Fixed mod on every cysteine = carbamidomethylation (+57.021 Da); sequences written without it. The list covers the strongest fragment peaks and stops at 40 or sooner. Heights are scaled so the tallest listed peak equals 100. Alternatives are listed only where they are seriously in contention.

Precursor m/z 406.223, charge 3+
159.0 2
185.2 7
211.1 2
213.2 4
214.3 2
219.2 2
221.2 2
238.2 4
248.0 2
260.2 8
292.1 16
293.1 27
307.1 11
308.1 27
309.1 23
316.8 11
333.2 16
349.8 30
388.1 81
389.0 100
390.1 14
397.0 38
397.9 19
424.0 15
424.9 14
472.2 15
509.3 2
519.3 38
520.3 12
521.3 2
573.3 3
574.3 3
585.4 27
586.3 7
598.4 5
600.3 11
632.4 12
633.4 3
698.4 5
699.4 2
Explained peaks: no assignments
Sequence: unidentified

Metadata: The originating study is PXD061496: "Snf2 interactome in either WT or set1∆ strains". The material is from Saccharomyces cerevisiae. The sample: material: Snf2-GFP affinity purification; extract: GFP nanobody pull-down, in-gel trypsin digest. Digestion enzyme: trypsin. For these measurements the instrument was Orbitrap Fusion. Fragment masses are of low resolution, good to about 0.5 m/z.